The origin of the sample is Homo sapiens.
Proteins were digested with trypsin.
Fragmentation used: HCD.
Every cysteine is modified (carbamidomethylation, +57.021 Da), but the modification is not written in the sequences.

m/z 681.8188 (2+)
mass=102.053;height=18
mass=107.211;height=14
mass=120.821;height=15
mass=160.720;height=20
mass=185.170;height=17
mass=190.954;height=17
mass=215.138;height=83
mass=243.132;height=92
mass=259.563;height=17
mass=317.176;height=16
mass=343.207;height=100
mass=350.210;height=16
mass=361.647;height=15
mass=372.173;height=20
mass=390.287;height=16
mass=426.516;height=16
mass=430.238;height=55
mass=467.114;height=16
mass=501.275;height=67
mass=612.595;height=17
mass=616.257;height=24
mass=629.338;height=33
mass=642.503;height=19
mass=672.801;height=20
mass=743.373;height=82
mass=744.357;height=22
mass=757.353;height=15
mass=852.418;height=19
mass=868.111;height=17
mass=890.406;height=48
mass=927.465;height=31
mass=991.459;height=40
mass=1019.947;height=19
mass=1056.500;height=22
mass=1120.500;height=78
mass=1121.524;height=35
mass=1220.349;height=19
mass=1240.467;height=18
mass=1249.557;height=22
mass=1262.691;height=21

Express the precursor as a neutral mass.
The calculation (m/z − 1.00728) × 2 returns 1361.623 Da.

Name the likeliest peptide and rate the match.
IEETM(+15.99)NQASPAR
Match confidence: confident, 99%
Close rivals: nothing close

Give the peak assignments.
m/z 102.053: Imm-E
m/z 215.138: a2
m/z 243.132: b2
m/z 343.207: y3
m/z 372.173: b3
m/z 430.238: y4
m/z 501.275: y5
m/z 629.338: y6
m/z 743.373: y7
m/z 890.406: y8
m/z 927.465: y9-CH4SO
m/z 991.459: y9
m/z 1056.500: y10-CH4SO
m/z 1120.500: y10

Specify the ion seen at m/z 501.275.
The peak at m/z 501.275 comes from y5, that is, the last 5 residues (ASPAR), charge 1+.

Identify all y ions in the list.
y3, y4, y5, y6, y7, y8, y9 and y10.

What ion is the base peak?
m/z 343.207 is assigned as y3, that is, the last 3 residues (PAR), charge 1+.

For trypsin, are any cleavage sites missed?
It has none.